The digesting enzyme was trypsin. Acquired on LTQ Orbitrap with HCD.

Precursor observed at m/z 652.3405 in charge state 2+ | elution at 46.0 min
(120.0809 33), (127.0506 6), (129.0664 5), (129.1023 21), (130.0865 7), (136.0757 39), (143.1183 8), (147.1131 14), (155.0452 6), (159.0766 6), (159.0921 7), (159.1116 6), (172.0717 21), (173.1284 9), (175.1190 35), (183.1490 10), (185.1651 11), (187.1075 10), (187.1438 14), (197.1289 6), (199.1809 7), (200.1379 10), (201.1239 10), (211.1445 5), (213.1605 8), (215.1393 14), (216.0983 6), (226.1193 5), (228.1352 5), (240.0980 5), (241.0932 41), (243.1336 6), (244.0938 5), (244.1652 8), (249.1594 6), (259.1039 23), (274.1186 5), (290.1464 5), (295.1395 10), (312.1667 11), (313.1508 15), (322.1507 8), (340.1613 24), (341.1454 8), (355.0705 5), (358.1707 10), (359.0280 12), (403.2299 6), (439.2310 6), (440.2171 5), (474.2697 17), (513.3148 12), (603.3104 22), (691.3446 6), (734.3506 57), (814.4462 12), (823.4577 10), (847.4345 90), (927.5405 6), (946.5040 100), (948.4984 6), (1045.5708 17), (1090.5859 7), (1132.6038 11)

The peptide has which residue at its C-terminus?
R = arginine.

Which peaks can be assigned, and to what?
- 155.0452: b2-NH3
- 159.1116: internal SV-CO
- 172.0717: b2
- 175.1190: y1
- 185.1651: internal VL-CO
- 187.1075: internal SV
- 213.1605: internal VL
- 241.0932: b3-H2O
- 259.1039: b3
- 290.1464: y2
- 340.1613: b4-H2O
- 341.1454: b4-NH3
- 358.1707: b4
- 403.2299: y3
- 439.2310: b5-H2O
- 440.2171: b5-NH3
- 474.2697: y4
- 603.3104: y5
- 734.3506: y6
- 847.4345: y7
- 946.5040: y8
- 1045.5708: y9
- 1132.6038: y10

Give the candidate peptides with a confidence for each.
* GNSVVLMEALDR | 99%